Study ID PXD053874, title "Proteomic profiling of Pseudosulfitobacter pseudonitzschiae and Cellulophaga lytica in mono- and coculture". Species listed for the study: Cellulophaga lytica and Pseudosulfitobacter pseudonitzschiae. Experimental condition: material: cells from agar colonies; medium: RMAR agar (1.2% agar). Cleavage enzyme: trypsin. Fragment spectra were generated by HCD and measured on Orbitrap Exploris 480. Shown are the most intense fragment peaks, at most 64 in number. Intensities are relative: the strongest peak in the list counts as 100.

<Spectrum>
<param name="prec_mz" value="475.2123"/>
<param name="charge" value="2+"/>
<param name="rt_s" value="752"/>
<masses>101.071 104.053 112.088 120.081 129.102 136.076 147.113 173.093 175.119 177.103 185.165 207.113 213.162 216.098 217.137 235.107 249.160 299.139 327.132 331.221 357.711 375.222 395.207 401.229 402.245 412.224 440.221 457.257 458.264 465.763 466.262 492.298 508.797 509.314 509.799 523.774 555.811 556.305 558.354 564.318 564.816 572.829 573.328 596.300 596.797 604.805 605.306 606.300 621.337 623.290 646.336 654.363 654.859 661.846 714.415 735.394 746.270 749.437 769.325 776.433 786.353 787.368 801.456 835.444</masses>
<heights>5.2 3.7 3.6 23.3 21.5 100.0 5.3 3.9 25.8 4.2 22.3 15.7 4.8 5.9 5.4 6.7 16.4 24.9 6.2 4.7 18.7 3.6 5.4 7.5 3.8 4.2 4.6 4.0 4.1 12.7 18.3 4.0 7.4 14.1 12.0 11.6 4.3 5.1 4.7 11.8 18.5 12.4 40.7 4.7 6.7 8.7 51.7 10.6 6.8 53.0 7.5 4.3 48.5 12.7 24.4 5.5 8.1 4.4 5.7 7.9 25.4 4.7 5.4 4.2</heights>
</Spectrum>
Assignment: YYNNYGR (confidence 0.95)
Mods: none
Chemical formula: C43H56N12O13
Error: +1.1 ppm
Matched intensity: 29%
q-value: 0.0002
Protein: Prolyl-tRNA synthetase (Celly_2306, F0RGD5)
Position in protein: 103-109
Species: Cellulophaga lytica
Neutral mass: 948.410 Da
Order not shown by the fragments: Y5-G6
Explained peaks:
ion	m/z
immonium Y	136.076
y_5	623.290
y_1	175.119
y_6	786.353
a_2	299.139
b_2	327.132
y_6-NH3	769.325
y_3	395.207
immonium R-NH3	112.088